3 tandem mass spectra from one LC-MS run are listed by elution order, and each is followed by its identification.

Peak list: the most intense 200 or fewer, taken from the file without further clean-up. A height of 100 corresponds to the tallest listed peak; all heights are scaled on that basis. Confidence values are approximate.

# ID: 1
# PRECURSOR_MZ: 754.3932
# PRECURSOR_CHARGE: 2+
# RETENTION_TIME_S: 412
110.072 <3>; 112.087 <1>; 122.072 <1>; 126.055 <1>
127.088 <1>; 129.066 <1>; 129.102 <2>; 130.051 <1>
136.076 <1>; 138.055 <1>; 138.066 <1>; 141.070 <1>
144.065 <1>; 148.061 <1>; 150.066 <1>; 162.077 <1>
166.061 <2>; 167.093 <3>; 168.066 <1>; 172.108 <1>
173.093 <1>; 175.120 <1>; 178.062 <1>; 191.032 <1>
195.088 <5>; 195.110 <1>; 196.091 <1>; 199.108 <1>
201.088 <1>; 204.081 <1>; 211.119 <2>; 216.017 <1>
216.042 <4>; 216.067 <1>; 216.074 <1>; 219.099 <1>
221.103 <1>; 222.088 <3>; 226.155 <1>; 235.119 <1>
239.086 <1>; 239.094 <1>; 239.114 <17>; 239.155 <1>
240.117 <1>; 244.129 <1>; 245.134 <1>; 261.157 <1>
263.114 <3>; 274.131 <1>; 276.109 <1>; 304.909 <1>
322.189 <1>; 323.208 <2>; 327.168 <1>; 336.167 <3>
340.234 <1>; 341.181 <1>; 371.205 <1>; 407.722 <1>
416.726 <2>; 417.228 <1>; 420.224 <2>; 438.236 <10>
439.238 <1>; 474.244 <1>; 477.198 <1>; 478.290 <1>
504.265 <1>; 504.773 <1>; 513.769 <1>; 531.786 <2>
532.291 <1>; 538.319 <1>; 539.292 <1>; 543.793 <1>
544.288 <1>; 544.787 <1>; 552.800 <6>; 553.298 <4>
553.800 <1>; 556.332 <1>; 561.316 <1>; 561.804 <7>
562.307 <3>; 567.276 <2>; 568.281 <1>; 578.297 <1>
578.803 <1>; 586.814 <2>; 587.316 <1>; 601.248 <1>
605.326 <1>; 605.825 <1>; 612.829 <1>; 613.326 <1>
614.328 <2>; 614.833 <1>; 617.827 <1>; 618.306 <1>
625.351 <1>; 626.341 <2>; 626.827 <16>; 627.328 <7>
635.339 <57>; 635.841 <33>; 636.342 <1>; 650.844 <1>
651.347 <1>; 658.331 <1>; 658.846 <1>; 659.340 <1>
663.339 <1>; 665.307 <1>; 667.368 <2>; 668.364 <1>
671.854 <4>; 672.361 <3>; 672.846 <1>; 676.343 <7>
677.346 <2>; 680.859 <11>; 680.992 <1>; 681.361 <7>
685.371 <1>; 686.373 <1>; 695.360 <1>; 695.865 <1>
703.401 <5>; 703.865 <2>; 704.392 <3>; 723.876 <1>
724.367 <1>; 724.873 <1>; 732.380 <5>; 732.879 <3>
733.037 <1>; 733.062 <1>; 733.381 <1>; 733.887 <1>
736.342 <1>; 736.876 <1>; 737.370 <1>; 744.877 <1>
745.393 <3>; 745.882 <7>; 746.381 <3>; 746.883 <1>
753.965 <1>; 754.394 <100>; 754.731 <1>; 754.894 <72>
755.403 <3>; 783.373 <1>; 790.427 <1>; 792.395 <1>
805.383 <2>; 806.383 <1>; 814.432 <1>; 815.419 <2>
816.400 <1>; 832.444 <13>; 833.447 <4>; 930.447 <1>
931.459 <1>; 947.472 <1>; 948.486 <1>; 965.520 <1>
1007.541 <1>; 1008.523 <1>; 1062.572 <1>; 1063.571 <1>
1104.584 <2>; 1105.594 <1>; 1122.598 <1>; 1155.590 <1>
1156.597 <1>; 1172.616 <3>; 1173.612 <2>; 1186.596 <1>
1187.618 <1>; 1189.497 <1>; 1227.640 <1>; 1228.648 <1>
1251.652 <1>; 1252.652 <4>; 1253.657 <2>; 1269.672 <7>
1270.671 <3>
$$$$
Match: THPPKDEPQRRF (almost certain)
Matched peaks:
| m/z | ion |
|---|---|
| 110.07 | imm(H) |
| 112.09 | imm(R-NH3) |
| 211.12 | a_2 |
| 221.10 | b_2-H2O |
| 226.16 | PK internal |
| 235.12 | HP internal |
| 239.11 | b_2 |
| 240.12 | b_2 M+1 |
| 244.13 | KD internal |
| 245.13 | KD internal M+1 |
| 322.19 | y_2 |
| 323.21 | PPK internal |
| 336.17 | b_3 |
| 341.18 | PKD internal |
| 407.72 | y_6-H2O²⁺ |
| 416.73 | y_6²⁺ |
| 417.23 | y_6²⁺ M+1 |
| 438.24 | PPKD internal |
| 439.24 | PPKD internal M+1 |
| 474.24 | y_7²⁺ |
| 478.29 | y_3 |
| 538.32 | PQRR internal |
| 544.29 | b_5-NH3 |
| 561.32 | b_5 |
| 567.28 | PPKDE internal |
| 568.28 | PPKDE internal M+1 |
| 578.30 | y_9-NH3²⁺ |
| 578.80 | y_9-NH3²⁺ M+1 |
| 586.81 | y_9²⁺ |
| 587.32 | y_9²⁺ M+1 |
| 626.34 | y_10-H2O²⁺ |
| 626.83 | y_10-NH3²⁺ |
| 627.33 | y_10-NH3²⁺ M+1 |
| 635.34 | y_10²⁺ |
| 635.84 | y_10²⁺ M+1 |
| 636.34 | y_10²⁺ M+2 |
| 658.33 | b_6-H2O |
| 659.34 | b_6-H2O M+1 |
| 663.34 | b_11-NH3²⁺ |
| 671.85 | b_11²⁺ |
| 672.36 | b_11²⁺ M+1 |
| 676.34 | b_6 |
| 677.35 | b_6 M+1 |
| 686.37 | y_5-NH3 |
| 695.36 | y_11-NH3²⁺ |
| 695.87 | y_11-NH3²⁺ M+1 |
| 703.40 | y_5 |
| 703.87 | y_11²⁺ |
| 745.39 | parent-H2O²⁺ |
| 745.88 | parent-NH3²⁺ |
| 746.38 | parent-NH3²⁺ M+1 |
| 746.88 | parent-NH3²⁺ M+2 |
| 754.39 | parent²⁺ |
| 754.89 | parent²⁺ M+1 |
| 805.38 | b_7 |
| 806.38 | b_7 M+1 |
| 814.43 | y_6-H2O |
| 815.42 | y_6-NH3 |
| 832.44 | y_6 |
| 833.45 | y_6 M+1 |
| 930.45 | y_7-NH3 |
| 947.47 | y_7 |
| 1155.59 | y_9-NH3 |
| 1156.60 | y_9-NH3 M+1 |
| 1172.62 | y_9 |
| 1173.61 | y_9 M+1 |
| 1186.60 | b_10 |
| 1251.65 | y_10-H2O |
| 1252.65 | y_10-NH3 |
| 1253.66 | y_10-NH3 M+1 |
| 1269.67 | y_10 |
| 1270.67 | y_10 M+1 |

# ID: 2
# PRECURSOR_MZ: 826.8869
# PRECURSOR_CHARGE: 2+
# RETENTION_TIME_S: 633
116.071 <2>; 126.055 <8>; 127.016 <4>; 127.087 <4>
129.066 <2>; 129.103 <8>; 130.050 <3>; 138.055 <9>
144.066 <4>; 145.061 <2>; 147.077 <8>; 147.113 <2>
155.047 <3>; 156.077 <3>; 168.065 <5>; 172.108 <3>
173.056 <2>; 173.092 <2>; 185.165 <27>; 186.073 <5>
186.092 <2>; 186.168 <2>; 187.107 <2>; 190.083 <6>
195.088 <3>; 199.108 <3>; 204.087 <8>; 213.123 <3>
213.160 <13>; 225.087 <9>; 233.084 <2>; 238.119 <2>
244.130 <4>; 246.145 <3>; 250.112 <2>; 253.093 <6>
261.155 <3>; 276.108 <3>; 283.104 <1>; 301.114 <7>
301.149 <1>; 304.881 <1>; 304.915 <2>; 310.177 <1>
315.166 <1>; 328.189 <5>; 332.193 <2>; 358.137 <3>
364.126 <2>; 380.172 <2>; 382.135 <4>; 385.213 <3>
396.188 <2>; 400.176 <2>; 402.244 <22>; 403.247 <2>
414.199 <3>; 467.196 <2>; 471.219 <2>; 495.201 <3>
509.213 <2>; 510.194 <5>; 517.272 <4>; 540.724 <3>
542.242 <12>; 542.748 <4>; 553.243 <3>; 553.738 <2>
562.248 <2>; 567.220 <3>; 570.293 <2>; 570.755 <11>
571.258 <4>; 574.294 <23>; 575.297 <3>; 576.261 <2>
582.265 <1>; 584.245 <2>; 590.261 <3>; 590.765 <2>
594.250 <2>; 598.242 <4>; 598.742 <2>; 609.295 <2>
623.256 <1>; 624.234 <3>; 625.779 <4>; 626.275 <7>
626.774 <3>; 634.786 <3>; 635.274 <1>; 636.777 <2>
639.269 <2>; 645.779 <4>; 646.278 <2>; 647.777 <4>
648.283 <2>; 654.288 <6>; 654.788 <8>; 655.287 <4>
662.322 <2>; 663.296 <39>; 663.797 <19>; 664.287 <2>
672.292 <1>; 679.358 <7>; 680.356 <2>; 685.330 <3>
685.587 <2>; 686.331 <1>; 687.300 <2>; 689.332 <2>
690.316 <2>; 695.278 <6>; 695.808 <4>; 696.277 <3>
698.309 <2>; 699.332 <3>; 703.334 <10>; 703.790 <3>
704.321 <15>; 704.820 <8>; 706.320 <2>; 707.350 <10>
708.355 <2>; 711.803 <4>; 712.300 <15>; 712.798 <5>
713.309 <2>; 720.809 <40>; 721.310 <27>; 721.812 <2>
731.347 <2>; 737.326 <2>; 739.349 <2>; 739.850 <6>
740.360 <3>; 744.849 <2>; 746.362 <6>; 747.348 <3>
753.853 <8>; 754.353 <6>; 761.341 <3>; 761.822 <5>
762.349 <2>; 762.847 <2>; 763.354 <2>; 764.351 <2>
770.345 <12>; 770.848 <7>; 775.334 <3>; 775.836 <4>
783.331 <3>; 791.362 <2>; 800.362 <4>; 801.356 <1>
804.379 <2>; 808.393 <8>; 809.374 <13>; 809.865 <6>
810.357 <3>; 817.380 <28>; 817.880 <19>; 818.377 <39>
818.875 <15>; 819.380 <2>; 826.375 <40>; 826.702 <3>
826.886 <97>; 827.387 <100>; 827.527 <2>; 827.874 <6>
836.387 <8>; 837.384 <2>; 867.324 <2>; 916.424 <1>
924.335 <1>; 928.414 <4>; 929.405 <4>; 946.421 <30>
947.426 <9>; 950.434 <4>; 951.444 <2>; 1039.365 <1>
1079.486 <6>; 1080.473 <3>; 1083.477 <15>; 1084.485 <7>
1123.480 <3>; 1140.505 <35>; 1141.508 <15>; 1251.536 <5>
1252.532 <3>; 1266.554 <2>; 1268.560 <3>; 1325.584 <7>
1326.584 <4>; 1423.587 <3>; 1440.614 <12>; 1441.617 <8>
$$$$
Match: LVDGQGHENEGDRVQ (almost certain)
Matched peaks:
| m/z | ion |
|---|---|
| 129.07 | y_1-H2O |
| 130.05 | y_1-NH3 |
| 145.06 | DG-CO internal |
| 147.08 | y_1 |
| 173.06 | DG internal |
| 185.17 | a_2 |
| 186.17 | a_2 M+1 |
| 195.09 | GH internal |
| 213.16 | b_2 |
| 246.15 | y_2 |
| 301.11 | DGQ internal |
| 310.18 | b_3-H2O |
| 328.19 | b_3 |
| 358.14 | DGQG internal |
| 385.21 | b_4 |
| 402.24 | y_3 |
| 403.25 | y_3 M+1 |
| 510.19 | HENE internal |
| 517.27 | y_4 |
| 542.24 | y_9²⁺ |
| 542.75 | y_9²⁺ M+1 |
| 562.25 | y_10-NH3²⁺ |
| 570.29 | b_6 |
| 570.76 | y_10²⁺ |
| 571.26 | y_10²⁺ M+1 |
| 574.29 | y_5 |
| 575.30 | y_5 M+1 |
| 625.78 | y_11-H2O²⁺ |
| 626.28 | b_12²⁺ |
| 626.77 | b_12²⁺ M+1 |
| 634.79 | y_11²⁺ |
| 654.29 | y_12-H2O²⁺ |
| 654.79 | y_12-NH3²⁺ |
| 655.29 | y_12-NH3²⁺ M+1 |
| 663.30 | y_12²⁺ |
| 663.80 | y_12²⁺ M+1 |
| 679.36 | a_7 |
| 680.36 | a_7 M+1 |
| 685.33 | y_6-H2O |
| 686.33 | y_6-H2O M+1 |
| 689.33 | b_7-H2O |
| 690.32 | b_7-NH3 |
| 695.81 | b_13-NH3²⁺ |
| 703.33 | y_6 |
| 704.32 | b_13²⁺ |
| 704.82 | b_13²⁺ M+1 |
| 707.35 | b_7 |
| 708.36 | b_7 M+1 |
| 711.80 | y_13-H2O²⁺ |
| 712.30 | y_13-NH3²⁺ |
| 712.80 | y_13-NH3²⁺ M+1 |
| 720.81 | y_13²⁺ |
| 721.31 | y_13²⁺ M+1 |
| 721.81 | y_13²⁺ M+2 |
| 744.85 | b_14-H2O²⁺ |
| 753.85 | b_14²⁺ |
| 754.35 | b_14²⁺ M+1 |
| 761.34 | y_14-H2O²⁺ |
| 761.82 | y_14-NH3²⁺ |
| 770.35 | y_14²⁺ |
| 770.85 | y_14²⁺ M+1 |
| 800.36 | y_7-NH3 |
| 808.39 | a_8 |
| 817.38 | y_7 |
| 818.38 | parent-NH3²⁺ |
| 818.88 | parent-NH3²⁺ M+1 |
| 819.38 | parent-NH3²⁺ M+2 |
| 826.89 | parent²⁺ |
| 827.39 | parent²⁺ M+1 |
| 836.39 | b_8 |
| 837.38 | b_8 M+1 |
| 928.41 | y_8-H2O |
| 929.41 | y_8-NH3 |
| 946.42 | y_8 |
| 947.43 | y_8 M+1 |
| 950.43 | b_9 |
| 951.44 | b_9 M+1 |
| 1079.49 | b_10 |
| 1083.48 | y_9 |
| 1084.49 | y_9 M+1 |
| 1123.48 | y_10-NH3 |
| 1140.51 | y_10 |
| 1141.51 | y_10 M+1 |
| 1251.54 | b_12 |
| 1252.53 | b_12 M+1 |
| 1268.56 | y_11 |
| 1325.58 | y_12 |
| 1326.58 | y_12 M+1 |
| 1423.59 | y_13-NH3 |
| 1440.61 | y_13 |
| 1441.62 | y_13 M+1 |

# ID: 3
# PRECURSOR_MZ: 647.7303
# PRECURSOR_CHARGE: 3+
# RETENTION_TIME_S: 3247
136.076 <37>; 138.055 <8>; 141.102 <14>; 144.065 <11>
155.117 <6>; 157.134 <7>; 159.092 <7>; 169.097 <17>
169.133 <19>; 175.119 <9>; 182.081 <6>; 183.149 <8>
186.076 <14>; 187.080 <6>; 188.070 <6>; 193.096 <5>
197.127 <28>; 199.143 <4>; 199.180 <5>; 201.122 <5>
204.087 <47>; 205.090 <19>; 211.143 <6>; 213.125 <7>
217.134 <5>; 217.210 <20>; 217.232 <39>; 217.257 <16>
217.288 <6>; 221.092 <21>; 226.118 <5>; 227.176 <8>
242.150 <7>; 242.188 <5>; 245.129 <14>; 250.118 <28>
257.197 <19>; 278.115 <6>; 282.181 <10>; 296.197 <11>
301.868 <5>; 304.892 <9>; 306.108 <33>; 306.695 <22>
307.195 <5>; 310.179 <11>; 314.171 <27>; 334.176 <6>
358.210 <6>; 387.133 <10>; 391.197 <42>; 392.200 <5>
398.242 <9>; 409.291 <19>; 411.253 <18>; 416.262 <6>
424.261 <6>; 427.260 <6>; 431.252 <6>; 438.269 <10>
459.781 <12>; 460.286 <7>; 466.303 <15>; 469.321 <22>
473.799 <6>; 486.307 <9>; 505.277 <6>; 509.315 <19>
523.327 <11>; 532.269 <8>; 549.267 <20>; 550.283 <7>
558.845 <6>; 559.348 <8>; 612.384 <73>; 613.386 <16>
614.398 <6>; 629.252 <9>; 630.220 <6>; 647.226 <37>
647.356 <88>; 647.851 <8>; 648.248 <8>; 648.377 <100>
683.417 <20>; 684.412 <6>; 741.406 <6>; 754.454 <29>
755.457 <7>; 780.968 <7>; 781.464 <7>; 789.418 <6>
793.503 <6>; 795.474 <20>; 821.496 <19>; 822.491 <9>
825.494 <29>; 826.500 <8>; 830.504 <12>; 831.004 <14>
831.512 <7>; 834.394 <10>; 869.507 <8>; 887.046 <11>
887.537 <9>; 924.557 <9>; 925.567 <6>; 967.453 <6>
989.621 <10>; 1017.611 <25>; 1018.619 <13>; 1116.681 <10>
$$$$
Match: APIVAARAAPVVAAAPVVAAR (almost certain)
Matched peaks:
| m/z | ion |
|---|---|
| 141.10 | a_2 |
| 169.10 | b_2 |
| 175.12 | y_1 |
| 242.15 | VAA internal |
| 282.18 | b_3 |
| 296.20 | PVV internal |
| 306.70 | y_6²⁺ |
| 307.20 | y_6²⁺ M+1 |
| 411.25 | b_9²⁺ |
| 416.26 | y_4 |
| 438.27 | PVVAA internal |
| 459.78 | b_10²⁺ |
| 460.29 | b_10²⁺ M+1 |
| 509.32 | b_11²⁺ |
| 523.33 | b_6 |
| 558.85 | b_12²⁺ |
| 559.35 | b_12²⁺ M+1 |
| 612.38 | y_6 |
| 613.39 | y_6 M+1 |
| 683.42 | y_7 |
| 754.45 | y_8 |
| 755.46 | y_8 M+1 |
| 780.97 | y_17²⁺ |
| 781.46 | y_17²⁺ M+1 |
| 793.50 | a_9 |
| 821.50 | b_9 |
| 825.49 | y_9 |
| 826.50 | y_9 M+1 |
| 830.50 | y_18²⁺ |
| 831.00 | y_18²⁺ M+1 |
| 831.51 | y_18²⁺ M+2 |
| 887.05 | y_19²⁺ |
| 924.56 | y_10 |
| 925.57 | y_10 M+1 |
| 989.62 | a_11 |
| 1017.61 | b_11 |
| 1018.62 | b_11 M+1 |
| 1116.68 | b_12 |

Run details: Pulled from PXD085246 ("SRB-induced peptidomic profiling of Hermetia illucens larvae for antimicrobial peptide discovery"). The sample was taken from Hermetia illucens. Experimental condition: material: whole larvae; time: fifth-instar larvae, 24 h after challenge; treatment: untreated control; extract: 8 M urea lysate, ultrafiltration filtrate (peptides). No enzymatic digestion preceded the measurement of these peptides. Fragmentation was carried out by HCD, with Q Exactive HF-X as the instrument.